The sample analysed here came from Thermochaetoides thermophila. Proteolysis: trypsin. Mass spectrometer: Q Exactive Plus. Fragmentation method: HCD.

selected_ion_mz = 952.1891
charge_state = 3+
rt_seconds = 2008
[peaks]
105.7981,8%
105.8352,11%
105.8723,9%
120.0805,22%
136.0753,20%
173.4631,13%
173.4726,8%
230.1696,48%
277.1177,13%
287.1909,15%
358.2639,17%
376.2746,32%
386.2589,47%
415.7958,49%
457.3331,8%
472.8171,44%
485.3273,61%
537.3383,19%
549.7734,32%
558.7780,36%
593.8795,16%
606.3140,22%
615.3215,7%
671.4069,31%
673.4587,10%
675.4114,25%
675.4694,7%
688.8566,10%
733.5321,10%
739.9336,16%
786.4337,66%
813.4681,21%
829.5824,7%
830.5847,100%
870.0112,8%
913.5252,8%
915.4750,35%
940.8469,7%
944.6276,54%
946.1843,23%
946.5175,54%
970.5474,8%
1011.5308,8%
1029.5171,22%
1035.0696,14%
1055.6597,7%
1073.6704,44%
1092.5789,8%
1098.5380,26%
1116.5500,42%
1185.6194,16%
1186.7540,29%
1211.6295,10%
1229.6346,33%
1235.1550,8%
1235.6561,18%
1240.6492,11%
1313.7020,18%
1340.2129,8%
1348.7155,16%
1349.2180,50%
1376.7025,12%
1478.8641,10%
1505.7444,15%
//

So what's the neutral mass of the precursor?
Take the m/z, subtract 1.00728, multiply what remains by 3, and you get 2853.545 Da.

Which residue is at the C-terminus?
Lysine [K].

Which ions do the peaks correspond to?
376.2746 -> y1+; 733.5321 -> y2+; 830.5847 -> y3+; 415.7958 -> y3++; 944.6276 -> y4+; 472.8171 -> y4++; 1073.6704 -> y5+; 537.3383 -> y5++; 1186.7540 -> y6+; 593.8795 -> y6++; 675.4114 -> y7++; 1478.8641 -> y8+; 739.9336 -> y8++; 813.4681 -> y9++; 870.0112 -> y10++; 913.5252 -> y11++; 970.5474 -> y12++; 1035.0696 -> y13++; 1092.5789 -> y14++; 1185.6194 -> y15++; 1235.1550 -> y16++; 287.1909 -> b1+; 386.2589 -> b2+; 485.3273 -> b3+; 671.4069 -> b4+; 786.4337 -> b5+; 915.4750 -> b6+; 1029.5171 -> b7+; 1116.5500 -> b8+; 1229.6346 -> b9+; 1376.7025 -> b10+; 1505.7444 -> b11+; 1055.6597 -> y5-H2O+; 1098.5380 -> b8-H2O+; 1211.6295 -> b9-H2O+; 358.2639 -> a2+; 457.3331 -> a3+; 1348.7155 -> a10+; 946.1843 -> precursor-H2O+++; 946.5175 -> precursor-NH3+++; 277.1177 -> int. FE; 120.0805 -> immonium F; 136.0753 -> immonium Y; 230.1696 -> tag ion; 1235.6561 -> y16++ isotope

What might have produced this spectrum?
  [TMT6plex]-GVVWDENSLFEYLENPK[TMT6plex]K[TMT6plex] (prob. 99%)

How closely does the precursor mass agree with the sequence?
Calculation gives m/z 952.1913, hence an error of -2.3 ppm.

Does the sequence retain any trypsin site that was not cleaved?
It contains 1, located after K17.